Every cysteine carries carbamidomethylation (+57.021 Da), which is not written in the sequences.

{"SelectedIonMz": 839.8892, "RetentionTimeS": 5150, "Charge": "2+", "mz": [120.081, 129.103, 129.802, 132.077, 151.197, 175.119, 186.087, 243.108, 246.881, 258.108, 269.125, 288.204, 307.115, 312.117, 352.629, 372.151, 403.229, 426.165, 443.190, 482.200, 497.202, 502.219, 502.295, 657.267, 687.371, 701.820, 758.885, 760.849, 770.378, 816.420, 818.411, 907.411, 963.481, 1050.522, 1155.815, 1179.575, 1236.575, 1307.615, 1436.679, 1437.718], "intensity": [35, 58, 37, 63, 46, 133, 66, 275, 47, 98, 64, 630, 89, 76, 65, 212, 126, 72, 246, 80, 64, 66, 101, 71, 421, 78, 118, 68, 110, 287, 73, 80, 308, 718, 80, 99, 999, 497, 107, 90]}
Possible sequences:
1. GGQEAGESFEGQVDLR, 99%
Mods: none
Molecular formula: C69H107N21O28
Calculated mass: 1677.7594 Da
Bond coverage: 12 of 15
Neutral mass: 1677.764 Da
Peak annotations: 120.081 -> Imm-F; 175.119 -> y1; 186.087 -> int(GQ); 243.108 -> b3; 258.108 -> int(QE); 288.204 -> y2; 372.151 -> b4; 403.229 -> y3; 426.165 -> b5-NH3; 443.190 -> b5; 482.200 -> b6-H2O; 502.295 -> y4; 687.371 -> y6; 816.420 -> y7; 963.481 -> y8; 1050.522 -> y9; 1179.575 -> y10; 1236.575 -> y11; 1307.615 -> y12; 1436.679 -> y13

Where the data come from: This sample is of Homo sapiens origin. Sample details: material: peripheral blood mononuclear cell nuclear extract; treatment: none (nuclear proteome); extract: nuclear extract, FASP digest; method: label-free, SAX fractionation; fraction: SAX pH 5. Fragmentation was carried out by HCD.